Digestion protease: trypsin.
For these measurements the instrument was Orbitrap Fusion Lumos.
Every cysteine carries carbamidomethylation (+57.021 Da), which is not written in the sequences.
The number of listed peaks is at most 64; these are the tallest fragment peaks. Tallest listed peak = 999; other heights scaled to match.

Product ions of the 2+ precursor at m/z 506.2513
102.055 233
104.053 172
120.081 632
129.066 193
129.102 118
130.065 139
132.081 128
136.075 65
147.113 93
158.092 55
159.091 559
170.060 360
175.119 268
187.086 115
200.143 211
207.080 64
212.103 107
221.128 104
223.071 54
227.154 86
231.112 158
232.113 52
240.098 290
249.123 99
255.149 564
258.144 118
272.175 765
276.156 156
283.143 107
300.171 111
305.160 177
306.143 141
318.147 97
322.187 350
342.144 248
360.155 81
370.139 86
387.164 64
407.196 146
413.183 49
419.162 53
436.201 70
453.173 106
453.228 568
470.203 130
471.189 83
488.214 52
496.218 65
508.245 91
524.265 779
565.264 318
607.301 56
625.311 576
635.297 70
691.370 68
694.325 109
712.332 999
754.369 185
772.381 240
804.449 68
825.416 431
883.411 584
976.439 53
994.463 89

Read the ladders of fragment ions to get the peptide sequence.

The 2+ precursor at m/z 506.2513 corresponds to a neutral mass of 1010.488 Da.

The y ions, taken from the C-terminus, build up from water plus a proton (19.018):
y1 147.113: +128.095 = K
y2 276.156: +129.043 = E
y3 407.196: +131.040 = M
y4 508.245: +101.049 = T
y5 565.264: +57.019 = G
y6 712.332: +147.068 = F
y7 825.416: +113.084 = L/I
From the final y ion to the whole peptide (MH+): 186.08 = W

The peptide comes out as WLFGTMEK, calculated mass 1010.490 Da. The masses do not tell L from I, so that choice is not read from the ladders.

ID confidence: 99%
Peak annotations: y6 = 712.332 | a2 = 272.175 | immonium F = 120.081 | immonium W = 159.091 | y7 = 825.416 | y5 = 565.264 | immonium E = 102.055 | immonium M = 104.053 | y2 = 276.156 | y3 = 407.196 | internal-FGT = 306.143 | y1-H2O = 129.102 | y2-H2O = 258.144 | b2 = 300.171 | y6-H2O = 694.325 | y1 = 147.113 | y4 = 508.245 | internal-GTME = 419.162